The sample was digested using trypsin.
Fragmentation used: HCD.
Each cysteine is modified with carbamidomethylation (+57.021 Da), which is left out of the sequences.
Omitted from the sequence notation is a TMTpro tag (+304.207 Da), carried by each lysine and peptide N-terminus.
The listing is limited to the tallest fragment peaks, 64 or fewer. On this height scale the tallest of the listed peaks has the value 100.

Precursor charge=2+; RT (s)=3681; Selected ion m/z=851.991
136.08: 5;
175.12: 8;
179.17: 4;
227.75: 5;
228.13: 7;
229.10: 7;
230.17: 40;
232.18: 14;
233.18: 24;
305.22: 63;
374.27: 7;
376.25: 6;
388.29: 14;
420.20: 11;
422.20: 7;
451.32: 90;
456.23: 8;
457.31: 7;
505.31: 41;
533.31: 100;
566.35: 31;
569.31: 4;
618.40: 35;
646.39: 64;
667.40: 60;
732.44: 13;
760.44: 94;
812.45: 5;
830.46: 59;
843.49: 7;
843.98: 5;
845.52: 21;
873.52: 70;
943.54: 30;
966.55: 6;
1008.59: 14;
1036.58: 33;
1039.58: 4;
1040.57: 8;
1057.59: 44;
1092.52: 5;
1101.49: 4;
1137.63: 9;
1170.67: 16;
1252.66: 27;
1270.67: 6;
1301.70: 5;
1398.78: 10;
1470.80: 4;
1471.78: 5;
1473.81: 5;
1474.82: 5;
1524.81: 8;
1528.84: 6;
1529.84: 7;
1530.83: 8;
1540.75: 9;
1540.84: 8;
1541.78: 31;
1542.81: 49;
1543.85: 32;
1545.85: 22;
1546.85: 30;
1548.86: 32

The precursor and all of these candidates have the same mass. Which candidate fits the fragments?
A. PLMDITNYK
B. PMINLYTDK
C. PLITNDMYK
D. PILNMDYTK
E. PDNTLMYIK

Candidate B. Matched b and y ions: 5 for A, 15 for B, 3 for C, 5 for D and 3 for E.

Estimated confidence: high
Annotated peaks:
y1: 451.32
y2: 566.35
y3: 667.40
y4: 830.46
y5: 943.54
y6: 1057.59
y7: 1170.67
y8: 1301.70
b2: 533.31
b3: 646.39
b4: 760.44
b5: 873.52
b6: 1036.58
b7: 1137.63
b8: 1252.66
y4-H2O: 812.45
y6-H2O: 1039.58
y6-NH3: 1040.57
a1: 374.27
a2: 505.31
a3: 618.40
a4: 732.44
a5: 845.52
a6: 1008.59
internal IN: 228.13
imm(Y): 136.08
intact tag: 305.22